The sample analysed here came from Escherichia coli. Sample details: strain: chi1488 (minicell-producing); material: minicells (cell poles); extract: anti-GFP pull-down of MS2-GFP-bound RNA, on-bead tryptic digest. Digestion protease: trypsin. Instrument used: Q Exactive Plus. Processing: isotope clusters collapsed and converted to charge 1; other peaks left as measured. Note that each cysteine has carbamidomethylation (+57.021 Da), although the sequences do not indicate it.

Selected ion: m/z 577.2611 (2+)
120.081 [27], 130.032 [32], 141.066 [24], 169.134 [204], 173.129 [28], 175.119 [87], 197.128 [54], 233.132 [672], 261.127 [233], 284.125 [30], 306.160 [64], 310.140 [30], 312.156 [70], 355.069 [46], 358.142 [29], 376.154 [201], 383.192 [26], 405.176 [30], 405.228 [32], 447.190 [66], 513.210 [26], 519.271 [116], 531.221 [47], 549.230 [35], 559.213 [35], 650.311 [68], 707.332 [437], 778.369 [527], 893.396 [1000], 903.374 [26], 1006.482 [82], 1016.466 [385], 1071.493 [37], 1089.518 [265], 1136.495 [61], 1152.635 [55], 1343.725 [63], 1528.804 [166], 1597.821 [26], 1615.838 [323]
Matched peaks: {"175.119": "y1", "197.128": "b2-CH4SO", "233.132": "a2", "261.127": "b2", "306.160": "y2", "312.156": "b3-CH4SO", "358.142": "b3-H2O", "376.154": "b3", "383.192": "b4-CH4SO", "405.228": "y3", "447.190": "b4", "519.271": "y4", "650.311": "y5", "707.332": "y6", "778.369": "y7", "893.396": "y8", "1006.482": "y9"}
Candidates, best first:
- M(+15.99)LDAGMNVMR, probability 0.99
Mods: oxidation on M1
Bond coverage: 9 of 9
Source protein: Pyruvate kinase I (pykF, P0AD62)
Protein's organism: Escherichia coli
Residues the ladder does not order: none